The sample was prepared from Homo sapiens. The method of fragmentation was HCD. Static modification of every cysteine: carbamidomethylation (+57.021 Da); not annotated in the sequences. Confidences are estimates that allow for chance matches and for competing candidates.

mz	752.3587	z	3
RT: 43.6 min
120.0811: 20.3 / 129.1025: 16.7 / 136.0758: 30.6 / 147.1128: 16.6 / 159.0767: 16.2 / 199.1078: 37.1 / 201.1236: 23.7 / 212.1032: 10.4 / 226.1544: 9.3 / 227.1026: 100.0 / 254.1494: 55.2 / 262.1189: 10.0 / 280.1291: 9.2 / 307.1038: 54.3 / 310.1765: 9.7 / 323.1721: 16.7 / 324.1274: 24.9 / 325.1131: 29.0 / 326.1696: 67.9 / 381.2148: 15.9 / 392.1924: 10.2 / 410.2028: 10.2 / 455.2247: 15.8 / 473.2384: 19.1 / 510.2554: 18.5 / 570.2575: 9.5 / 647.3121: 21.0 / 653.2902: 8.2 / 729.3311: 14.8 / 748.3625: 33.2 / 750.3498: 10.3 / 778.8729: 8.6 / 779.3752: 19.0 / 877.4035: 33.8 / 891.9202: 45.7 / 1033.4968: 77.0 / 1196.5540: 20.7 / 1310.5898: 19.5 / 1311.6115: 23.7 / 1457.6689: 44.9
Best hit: GTLSNPEVFNYGVETHEAYK, 99%
Monoisotopic mass: 2254.0542 Da
Error: +0.0 ppm
Explained intensity: 78%
Bonds covered: 14 of 19
Protein: Ribosyldihydronicotinamide dehydrogenase [quinone] (NQO2, P16083)
Stretches of unproven order: G1-T2, L3-N5, P6-E7, G12-V13
Peak labels: 147.1128 (y1); 310.1765 (y2); 381.2148 (y3); 510.2554 (y4); 647.3121 (y5); 748.3625 (y6); 877.4035 (y7); 1033.4968 (y9); 1196.5540 (y10); 1310.5898 (y11); 1457.6689 (y12); 729.3311 (y12²⁺); 778.8729 (y13²⁺); 891.9202 (y15²⁺); 159.0767 (b2); 473.2384 (b5); 129.1025 (y1-H2O); 254.1494 (b3-H2O); 455.2247 (b5-H2O); 199.1078 (int PE-CO); 201.1236 (int LS); 212.1032 (int NP); 227.1026 (int PE); 262.1189 (int FN); 326.1696 (int PEV); 750.3498 (int PEVFNY); 120.0811 (imm. F); 136.0758 (imm. Y)